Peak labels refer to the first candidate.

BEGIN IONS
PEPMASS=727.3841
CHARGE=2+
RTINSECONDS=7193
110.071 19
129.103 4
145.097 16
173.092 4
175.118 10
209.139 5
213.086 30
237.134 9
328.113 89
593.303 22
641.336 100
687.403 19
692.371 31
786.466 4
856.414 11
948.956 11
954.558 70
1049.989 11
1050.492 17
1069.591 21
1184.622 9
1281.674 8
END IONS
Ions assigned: 687.403 = y6 | 786.466 = y7 +V | 954.558 = y9 +PA | 1069.591 = y10 +D | 1184.622 = y11 +D | 1281.674 = y12 +P | 641.336 = y12 2+ | 173.092 = b2 +TA | 129.103 = y1-H2O | 145.097 = a2 | 213.086 = internal PD | 328.113 = internal PDD
Leading candidate: TAPDDPAVVQAIEK
Match confidence: 90%
Modifications: none; Bonds covered: 6 of 13; Source protein: Glutathione peroxidase (PP_0777, Q88PS1); Position in protein: 144-157; Protein's organism: Pseudomonas putida; Neutral mass: 1452.754 Da

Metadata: The sample originates from Pseudomonas putida KT2440. For digestion, trypsin was used. Which instrument? LTQ Orbitrap XL.